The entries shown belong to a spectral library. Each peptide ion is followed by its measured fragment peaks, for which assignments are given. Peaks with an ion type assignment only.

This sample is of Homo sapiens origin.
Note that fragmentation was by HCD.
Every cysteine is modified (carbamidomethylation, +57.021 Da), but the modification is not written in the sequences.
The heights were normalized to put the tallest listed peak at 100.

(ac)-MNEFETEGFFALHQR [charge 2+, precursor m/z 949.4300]
110.072 Th, 4 (immonium H)
120.081 Th, 17 (immonium F)
146.063 Th, 9 (a1)
174.058 Th, 20 (b1)
175.120 Th, 19 (y1)
216.098 Th, 4 (internal-NE-CO)
226.082 Th, 12 (internal-NE-H2O)
244.093 Th, 49 (internal-NE)
277.118 Th, 4 (internal-EF)
288.101 Th, 46 (b2)
303.178 Th, 24 (y2)
389.148 Th, 9 (a3)
391.162 Th, 13 (internal-NEF)
400.118 Th, 7 (b3-NH3)
417.144 Th, 100 (b3)
440.236 Th, 44 (y3)
520.204 Th, 10 (internal-NEFE)
553.326 Th, 24 (y4)
564.212 Th, 34 (b4)
603.313 Th, 4 (y10 2+)
624.359 Th, 31 (y5)
667.831 Th, 6 (y11 2+)
693.249 Th, 12 (b5)
741.364 Th, 9 (y12 2+)
771.427 Th, 33 (y6)
776.293 Th, 10 (b6-H2O)
794.299 Th, 6 (b6)
862.902 Th, 10 (y14 2+)
905.334 Th, 11 (b7-H2O)
918.502 Th, 17 (y7)
940.919 Th, 12 (prec-NH3 2+)
958.482 Th, 8 (y8-NH3)
975.518 Th, 86 (y8)
980.358 Th, 8 (b8)
1104.561 Th, 37 (y9)
1205.610 Th, 62 (y10)
1316.628 Th, 8 (y11-H2O)
1334.656 Th, 51 (y11)
1481.721 Th, 32 (y12)
Estimated confidence: 99%

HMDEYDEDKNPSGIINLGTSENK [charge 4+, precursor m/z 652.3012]
110.072 Th, 13 (immonium H)
129.103 Th, 16 (y1-H2O)
136.077 Th, 5 (immonium Y)
147.114 Th, 4 (y1)
185.093 Th, 4 (internal-PS)
200.141 Th, 11 (internal-IN-CO)
217.083 Th, 4 (internal-SE)
224.105 Th, 5 (internal-PSG-H2O)
228.136 Th, 18 (internal-IN)
242.115 Th, 6 (internal-PSG)
243.147 Th, 5 (y2-H2O)
244.131 Th, 10 (y2-NH3)
261.158 Th, 27 (y2)
269.108 Th, 29 (b2)
355.200 Th, 9 (internal-PSGI)
366.125 Th, 11 (b3-H2O)
372.191 Th, 8 (y3-H2O)
384.136 Th, 9 (b3)
477.233 Th, 18 (y4)
513.180 Th, 17 (b4)
578.282 Th, 18 (y5)
582.329 Th, 4 (internal-PSGIIN)
617.294 Th, 23 (y6-H2O)
635.304 Th, 100 (y6)
639.243 Th, 5 (b10 2+)
676.244 Th, 16 (b5)
730.381 Th, 6 (y7-H2O)
748.389 Th, 22 (y7)
750.794 Th, 5 (b13-H2O 2+)
751.288 Th, 9 (b13-NH3 2+)
759.799 Th, 20 (b13 2+)
791.271 Th, 25 (b6)
807.330 Th, 5 (b14-H2O 2+)
807.832 Th, 8 (b14-NH3 2+)
816.341 Th, 16 (b14 2+)
844.425 Th, 6 (y8-H2O)
845.409 Th, 13 (y8-NH3)
862.432 Th, 24 (y8)
920.315 Th, 12 (b7)
958.493 Th, 7 (y9-NH3)
975.519 Th, 5 (y9)
1035.343 Th, 24 (b8)
1163.440 Th, 6 (b9)
1259.465 Th, 4 (b10-H2O)
1277.482 Th, 7 (b10)
Estimated confidence: 99%